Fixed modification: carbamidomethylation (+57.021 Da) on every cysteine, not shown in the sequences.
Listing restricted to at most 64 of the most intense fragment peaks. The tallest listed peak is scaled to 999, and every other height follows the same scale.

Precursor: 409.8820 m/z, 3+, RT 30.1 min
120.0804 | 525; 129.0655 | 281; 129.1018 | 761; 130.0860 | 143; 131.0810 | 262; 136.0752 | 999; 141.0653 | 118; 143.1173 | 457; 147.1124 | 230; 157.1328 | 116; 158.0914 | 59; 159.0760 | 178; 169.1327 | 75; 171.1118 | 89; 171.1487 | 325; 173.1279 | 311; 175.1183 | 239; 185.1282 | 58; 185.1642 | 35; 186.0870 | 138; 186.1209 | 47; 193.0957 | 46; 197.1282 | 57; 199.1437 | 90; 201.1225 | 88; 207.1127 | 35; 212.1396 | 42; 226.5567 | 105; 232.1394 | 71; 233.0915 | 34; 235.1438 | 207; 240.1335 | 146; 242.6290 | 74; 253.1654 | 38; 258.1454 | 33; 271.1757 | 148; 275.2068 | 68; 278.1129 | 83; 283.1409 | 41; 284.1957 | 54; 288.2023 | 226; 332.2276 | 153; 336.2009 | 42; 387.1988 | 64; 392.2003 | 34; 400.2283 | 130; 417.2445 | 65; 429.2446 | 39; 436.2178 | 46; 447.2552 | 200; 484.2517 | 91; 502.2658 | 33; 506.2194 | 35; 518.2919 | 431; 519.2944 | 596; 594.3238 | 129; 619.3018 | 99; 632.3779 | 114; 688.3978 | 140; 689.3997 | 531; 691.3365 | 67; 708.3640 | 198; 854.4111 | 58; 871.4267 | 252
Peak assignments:
mz,ion
147.11,y1
275.21,y2
332.23,y3
447.26,y4
594.32,y5
708.36,y6
871.43,y7
436.22,y7²⁺
159.08,b2
258.15,b3
129.10,y1-H2O
130.09,y1-NH3
429.24,y4-H2O
691.34,y6-NH3
141.07,b2-H2O
240.13,b3-H2O
502.27,b5-H2O
131.08,a2
120.08,immonium F
136.08,immonium Y
Matches:
1) GTVVYNFN(deam)GKK [99%]
Chemical formula: C56H86N14O17 | Calculated mass: 1226.6295 Da | Matched intensity: 43% | Backbone bonds with an ion: 9 of 10 | From protein: Methyl-accepting chemotaxis protein (Ferpe_0367, H9UAG4) | Position in protein: 239-249 | Protein's organism: Fervidobacterium pennivorans | Measured neutral mass: 1226.624 Da | Order not fixed by the main ion series: G1-T2

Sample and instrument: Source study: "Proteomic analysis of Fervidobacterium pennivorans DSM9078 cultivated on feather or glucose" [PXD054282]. Organism: Fervidobacterium pennivorans DSM 9078. The enzyme used for digestion was trypsin. The measurements were made on Orbitrap Exploris 480.